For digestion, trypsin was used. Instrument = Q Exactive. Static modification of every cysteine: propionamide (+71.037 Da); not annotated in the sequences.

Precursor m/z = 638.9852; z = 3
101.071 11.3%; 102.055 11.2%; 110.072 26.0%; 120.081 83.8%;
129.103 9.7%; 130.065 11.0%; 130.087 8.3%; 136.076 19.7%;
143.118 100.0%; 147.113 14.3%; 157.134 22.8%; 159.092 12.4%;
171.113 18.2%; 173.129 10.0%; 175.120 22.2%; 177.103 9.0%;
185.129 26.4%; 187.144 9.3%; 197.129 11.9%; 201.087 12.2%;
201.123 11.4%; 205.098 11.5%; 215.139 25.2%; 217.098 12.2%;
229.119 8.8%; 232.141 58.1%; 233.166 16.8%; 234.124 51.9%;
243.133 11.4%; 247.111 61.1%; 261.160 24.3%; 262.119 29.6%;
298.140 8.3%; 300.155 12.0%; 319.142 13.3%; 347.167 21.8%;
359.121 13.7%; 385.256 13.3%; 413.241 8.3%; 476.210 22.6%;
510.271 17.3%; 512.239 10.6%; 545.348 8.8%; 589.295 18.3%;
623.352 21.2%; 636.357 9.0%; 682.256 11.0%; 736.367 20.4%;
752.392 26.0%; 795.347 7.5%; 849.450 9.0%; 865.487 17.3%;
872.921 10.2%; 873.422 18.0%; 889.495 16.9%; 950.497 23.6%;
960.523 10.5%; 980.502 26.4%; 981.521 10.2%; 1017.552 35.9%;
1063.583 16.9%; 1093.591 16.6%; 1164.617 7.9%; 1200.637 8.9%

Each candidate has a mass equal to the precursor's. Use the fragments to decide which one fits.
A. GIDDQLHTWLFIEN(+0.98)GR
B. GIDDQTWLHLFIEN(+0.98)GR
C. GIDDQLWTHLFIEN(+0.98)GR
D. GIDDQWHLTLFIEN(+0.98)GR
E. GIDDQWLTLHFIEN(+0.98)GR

D, namely GIDDQWHLTLFIEN(+0.98)GR. The b and y ion matches total 9 for A, 9 for B, 9 for C, 12 for D and 10 for E.

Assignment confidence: 0.99
Peak labels:
101.071	imm. Q
102.055	imm. E
110.072	imm. H
120.081	imm. F
143.118	a2
159.092	imm. W
171.113	b2
175.120	y1
232.141	y2
347.167	y3
359.121	internal DDQ
476.210	y4
589.295	y5
736.367	y6
849.450	y7
872.921	y14^2
873.422	y14^2+i
950.497	y8
1063.583	y9
1200.637	y10